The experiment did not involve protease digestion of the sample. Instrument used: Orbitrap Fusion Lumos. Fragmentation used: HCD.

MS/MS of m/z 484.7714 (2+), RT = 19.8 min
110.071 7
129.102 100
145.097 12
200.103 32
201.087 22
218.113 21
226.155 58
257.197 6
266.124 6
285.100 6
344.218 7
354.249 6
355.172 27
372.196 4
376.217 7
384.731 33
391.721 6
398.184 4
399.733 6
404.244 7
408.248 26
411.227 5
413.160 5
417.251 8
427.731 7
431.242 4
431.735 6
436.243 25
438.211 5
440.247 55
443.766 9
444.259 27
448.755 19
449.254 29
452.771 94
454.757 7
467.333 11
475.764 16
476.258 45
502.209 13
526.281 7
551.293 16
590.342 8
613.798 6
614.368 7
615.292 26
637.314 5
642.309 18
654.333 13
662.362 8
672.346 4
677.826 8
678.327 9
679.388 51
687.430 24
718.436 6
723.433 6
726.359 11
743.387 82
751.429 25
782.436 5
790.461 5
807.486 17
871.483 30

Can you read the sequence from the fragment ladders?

Precursor: m/z 484.7714; charge: 2+; neutral mass: 967.528 Da.

y series, C-terminal end first, starting from the mass of water plus a proton (19.018):
y2 218.113: +199.095 = possibly A + Q
y3 355.172: +137.059 = H
y4 502.209: +147.037 = M(+15.99)
y5 615.292: +113.083 = L/I
y6 743.387: +128.095 = K
y7 871.483: +128.096 = K
MH+ exceeds the last y ion by 97.05, corresponding to P

The b series is read from the N-terminus and starts from a proton (1.007):
b2 226.155: +225.148 = possibly K + P
b3 354.249: +128.094 = K
b4 467.333: +113.084 = L/I
b5 614.368: +147.035 = M(+15.99)
b6 751.429: +137.061 = H
End of the b ladder to MH+ - H2O: 199.10 = possibly A + Q

What the steps support is PKKLM(+15.99)H<gap 199.095>; they leave the rest open. Any L could be I.

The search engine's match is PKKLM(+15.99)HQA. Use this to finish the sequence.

199.095 = QA (calculated 199.096)
The whole peptide comes to 967.527 Da, against 967.528 measured.

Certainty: 0.99
Fragment ions: 110.071 (imm(H)), 200.103 (y2-H2O+), 201.087 (y2-NH3+), 218.113 (y2+), 226.155 (b2+), 257.197 (internal-KK), 266.124 (internal-HQ), 285.100 (internal-M(+15.99)H), 354.249 (b3+), 355.172 (y3+), 372.196 (y6++), 376.217 (b6++), 398.184 (internal-LM(+15.99)H), 404.244 (y7-CH4SO++), 413.160 (internal-M(+15.99)HQ), 427.731 (y7-NH3++), 431.242 (b7-H2O++), 431.735 (b7-NH3++), 436.243 (y7++), 438.211 (y4-CH4SO+), 440.247 (b7++), 452.771 (precursor-CH4SO++), 467.333 (b4+), 475.764 (precursor-H2O++), 476.258 (precursor-NH3++), 502.209 (y4+), 526.281 (internal-KLM(+15.99)H), 551.293 (y5-CH4SO+), 614.368 (b5+), 615.292 (y5+), 679.388 (y6-CH4SO+), 687.430 (b6-CH4SO+), 723.433 (a6+), 726.359 (y6-NH3+), 743.387 (y6+), 751.429 (b6+), 807.486 (y7-CH4SO+), 871.483 (y7+)